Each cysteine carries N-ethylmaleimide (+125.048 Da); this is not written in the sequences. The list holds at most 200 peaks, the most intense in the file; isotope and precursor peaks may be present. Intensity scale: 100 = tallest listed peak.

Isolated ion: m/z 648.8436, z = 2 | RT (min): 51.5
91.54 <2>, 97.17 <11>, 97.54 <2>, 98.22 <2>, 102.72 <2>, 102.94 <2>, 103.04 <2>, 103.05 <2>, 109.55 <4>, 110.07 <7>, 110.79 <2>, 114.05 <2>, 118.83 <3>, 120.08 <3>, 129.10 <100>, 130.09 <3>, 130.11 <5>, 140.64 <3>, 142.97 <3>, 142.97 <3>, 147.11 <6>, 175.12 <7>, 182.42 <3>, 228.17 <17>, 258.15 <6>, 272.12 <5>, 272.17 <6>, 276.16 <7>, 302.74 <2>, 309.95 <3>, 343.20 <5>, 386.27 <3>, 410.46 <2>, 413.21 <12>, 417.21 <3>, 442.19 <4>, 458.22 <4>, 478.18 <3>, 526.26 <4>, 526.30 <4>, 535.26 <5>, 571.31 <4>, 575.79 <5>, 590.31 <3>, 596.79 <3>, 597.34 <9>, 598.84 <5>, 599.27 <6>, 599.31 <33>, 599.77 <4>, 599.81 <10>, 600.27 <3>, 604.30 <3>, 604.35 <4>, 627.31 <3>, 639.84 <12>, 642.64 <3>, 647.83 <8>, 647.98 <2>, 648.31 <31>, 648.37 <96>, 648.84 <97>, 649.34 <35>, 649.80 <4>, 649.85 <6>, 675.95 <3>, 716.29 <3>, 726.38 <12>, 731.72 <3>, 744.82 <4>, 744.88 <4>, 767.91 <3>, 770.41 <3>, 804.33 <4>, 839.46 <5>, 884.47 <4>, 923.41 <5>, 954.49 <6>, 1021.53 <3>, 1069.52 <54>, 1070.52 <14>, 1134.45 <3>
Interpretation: VKDDIEALHEK 0.99
PTMs: none | Theoretical neutral mass: 1295.6721 Da | Explained intensity: 61% | Protein match: Dynein heavy chain, cytoplasmic (Dhc64C, P37276) | Position in protein: 606-616 | Neutral mass: 1295.673 Da | Residues the ladder does not order: none
Fragment annotation: 147.11 [y1]; 276.16 [y2]; 413.21 [y3]; 526.30 [y4]; 597.34 [y5]; 726.38 [y6]; 839.46 [y7]; 954.49 [y8]; 1069.52 [y9]; 535.26 [y9^2]; 599.31 [y10^2]; 228.17 [b2]; 343.20 [b3]; 458.22 [b4]; 571.31 [b5]; 884.47 [b8]; 1021.53 [b9]; 575.79 [b10^2]; 129.10 [y1-H2O]; 130.09 [y1-NH3]; 258.15 [y2-H2O]; 526.26 [y9-H2O^2]; 590.31 [y10-H2O^2]; 639.84 [prec-H2O^2]; 648.84 [prec^2]; 110.07 [immonium H]; 130.11 [y1-H2O isotope]; 599.81 [y10^2 isotope]; 649.34 [prec^2 isotope]; 1070.52 [y9 isotope]

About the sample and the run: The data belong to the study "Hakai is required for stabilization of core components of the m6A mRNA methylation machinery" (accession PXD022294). The material is from Drosophila melanogaster. The protein sample was treated with trypsin for digestion. Spectra were recorded on Q Exactive Plus using HCD fragmentation.